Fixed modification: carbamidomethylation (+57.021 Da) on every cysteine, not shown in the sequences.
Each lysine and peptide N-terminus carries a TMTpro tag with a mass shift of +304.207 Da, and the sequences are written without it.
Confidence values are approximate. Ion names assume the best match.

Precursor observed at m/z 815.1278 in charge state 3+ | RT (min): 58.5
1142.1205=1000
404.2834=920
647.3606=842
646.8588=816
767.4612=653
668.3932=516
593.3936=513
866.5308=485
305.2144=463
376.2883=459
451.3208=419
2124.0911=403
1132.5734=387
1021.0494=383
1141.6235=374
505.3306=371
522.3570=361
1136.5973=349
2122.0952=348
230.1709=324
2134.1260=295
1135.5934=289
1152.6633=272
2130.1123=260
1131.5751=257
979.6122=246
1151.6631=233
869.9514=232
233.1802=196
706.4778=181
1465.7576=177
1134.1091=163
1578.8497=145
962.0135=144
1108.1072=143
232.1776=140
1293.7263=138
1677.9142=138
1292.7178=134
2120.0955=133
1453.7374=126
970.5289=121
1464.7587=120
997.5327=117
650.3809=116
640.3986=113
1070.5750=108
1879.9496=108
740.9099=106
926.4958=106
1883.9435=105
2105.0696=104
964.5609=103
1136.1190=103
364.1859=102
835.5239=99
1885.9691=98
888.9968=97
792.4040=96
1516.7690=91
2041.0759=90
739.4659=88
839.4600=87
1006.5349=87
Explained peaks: b1 (404.2834) | y9++ iso1 (647.3606) | y9++ (646.8588) | b4 (767.4612) | b3 (668.3932) | y3 (593.3936) | b5 (866.5308) | tag ion (305.2144) | a1 (376.2883) | y1 (451.3208) | b2 (505.3306) | y2 (522.3570) | b8 iso1 (1152.6633) | b6 (979.6122) | b8 (1151.6631) | y4 (706.4778) | y11 iso1 (1465.7576) | y9 iso1 (1293.7263) | y9 (1292.7178) | y11 (1464.7587) | b3-H2O (650.3809) | a3 (640.3986) | y6 (964.5609) | int(TYV) (364.1859) | y5 (835.5239) | a4 (739.4659)
Best match: VTYVVIGDGRDEEIAAK
Conf.: confident, 99%
Share of listed intensity explained: 53%
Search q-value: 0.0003
Source protein: Protein phosphatase EYA3 (EYA3, Q99504)
Position in protein: 530-546
Species: Homo sapiens
Order not fixed by the main ion series: G7-D8, G9-D11

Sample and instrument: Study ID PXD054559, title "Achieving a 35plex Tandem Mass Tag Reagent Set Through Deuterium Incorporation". Species: Homo sapiens. Sample details: material: cells. The sample was digested using trypsin. Dissociation method: HCD.